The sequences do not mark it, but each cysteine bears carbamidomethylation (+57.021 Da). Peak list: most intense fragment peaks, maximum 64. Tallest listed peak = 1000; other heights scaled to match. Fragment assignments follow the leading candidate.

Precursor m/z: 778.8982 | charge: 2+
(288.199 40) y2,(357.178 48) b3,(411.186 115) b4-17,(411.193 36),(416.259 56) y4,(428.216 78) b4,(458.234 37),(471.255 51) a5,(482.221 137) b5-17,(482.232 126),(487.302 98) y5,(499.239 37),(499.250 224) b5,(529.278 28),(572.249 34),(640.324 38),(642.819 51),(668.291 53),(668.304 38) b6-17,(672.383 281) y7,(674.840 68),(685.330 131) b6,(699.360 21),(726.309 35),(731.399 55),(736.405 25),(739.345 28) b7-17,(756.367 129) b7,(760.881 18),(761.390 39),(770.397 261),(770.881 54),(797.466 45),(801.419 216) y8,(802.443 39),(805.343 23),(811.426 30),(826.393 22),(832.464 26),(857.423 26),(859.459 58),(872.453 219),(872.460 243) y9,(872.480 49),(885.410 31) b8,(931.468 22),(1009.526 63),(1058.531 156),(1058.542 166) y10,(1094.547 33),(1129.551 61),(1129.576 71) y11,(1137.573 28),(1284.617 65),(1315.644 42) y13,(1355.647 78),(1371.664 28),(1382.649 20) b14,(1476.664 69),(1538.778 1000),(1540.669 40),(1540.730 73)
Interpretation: QLDAAWAEGQAGALR
Confidence in the match: confident, 99%
Modifications: none
Chemical formula: C67H105N21O22
Mass error: +4.8 ppm
Matched intensity: 41%
Cleavages seen: 11 of 14
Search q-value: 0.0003

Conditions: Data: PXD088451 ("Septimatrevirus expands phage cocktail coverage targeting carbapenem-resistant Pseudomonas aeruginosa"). The peptides result from digestion with trypsin. Instrument | timsTOF HT.